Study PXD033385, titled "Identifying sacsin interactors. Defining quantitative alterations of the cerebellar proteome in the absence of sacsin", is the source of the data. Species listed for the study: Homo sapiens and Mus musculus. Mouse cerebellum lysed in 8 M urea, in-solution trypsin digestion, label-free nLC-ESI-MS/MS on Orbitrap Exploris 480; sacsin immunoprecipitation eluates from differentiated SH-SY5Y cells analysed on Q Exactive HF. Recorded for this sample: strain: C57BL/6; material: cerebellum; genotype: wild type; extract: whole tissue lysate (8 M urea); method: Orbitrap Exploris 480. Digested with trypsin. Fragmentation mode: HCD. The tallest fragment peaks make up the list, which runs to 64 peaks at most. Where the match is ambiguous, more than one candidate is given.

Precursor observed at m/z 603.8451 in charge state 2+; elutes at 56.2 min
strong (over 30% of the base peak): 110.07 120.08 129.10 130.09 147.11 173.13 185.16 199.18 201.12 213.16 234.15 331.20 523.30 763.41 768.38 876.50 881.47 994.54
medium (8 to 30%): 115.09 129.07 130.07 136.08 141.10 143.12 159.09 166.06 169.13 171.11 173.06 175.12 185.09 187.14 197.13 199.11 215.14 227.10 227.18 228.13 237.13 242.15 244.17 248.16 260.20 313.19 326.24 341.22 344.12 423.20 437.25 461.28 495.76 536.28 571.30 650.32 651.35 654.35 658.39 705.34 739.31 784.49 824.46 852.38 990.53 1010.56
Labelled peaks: 147.11: y1+, 234.15: y2+, 331.20: y3+, 784.49: y7+, 461.28: y8++, 173.06: b1+, 423.20: b3+, 536.28: b4+, 650.32: b5+, 763.41: b6+, 876.50: b7+, 129.10: y1-H2O+, 130.09: y1-NH3+, 313.19: y3-H2O+, 341.22: internal-INL, 110.07: imm(H)
Best candidate: [+43.0058]-ELHINLIPSK
Reliability: strong
PTMs: carbamylation on the N-terminus
Formula: C54H91N15O16
Monoisotopic mass: 1205.6768 Da
Bond coverage: 9 of 9
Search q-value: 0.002
Protein match: Heat shock protein HSP 90-alpha (Hsp90aa1, P07901)
Protein's organism: Mus musculus
Measured neutral mass: 1205.676 Da
Order not fixed by the main ion series: none